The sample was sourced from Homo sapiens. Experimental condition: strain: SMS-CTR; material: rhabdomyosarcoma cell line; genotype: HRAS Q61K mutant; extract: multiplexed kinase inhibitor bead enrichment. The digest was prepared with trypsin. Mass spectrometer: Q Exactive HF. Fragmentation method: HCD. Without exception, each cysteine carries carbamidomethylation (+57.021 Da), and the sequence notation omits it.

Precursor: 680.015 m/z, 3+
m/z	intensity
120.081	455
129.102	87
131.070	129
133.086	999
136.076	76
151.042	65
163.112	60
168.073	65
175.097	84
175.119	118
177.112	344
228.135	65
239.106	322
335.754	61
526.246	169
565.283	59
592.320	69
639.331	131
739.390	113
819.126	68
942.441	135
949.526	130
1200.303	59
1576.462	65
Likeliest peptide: LQNHVFPLFSSELGYMR
How sure: 90%
Calculated mass: 2037.0142 Da
Bond coverage: 7 of 16
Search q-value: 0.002
From protein: Importin-7 (IPO7, O95373)
Position in protein: 457-473
Species: Homo sapiens
Specificity: one end was not made by the enzyme
Order taken from the database: L1-V5, P7-L8, S10-E12, G14-M16
Peak annotations:
120.081,imm F
526.246,y4
942.441,y8
639.331,y5
949.526,b8
175.119,y1
739.390,b6
136.076,imm Y
592.320,b5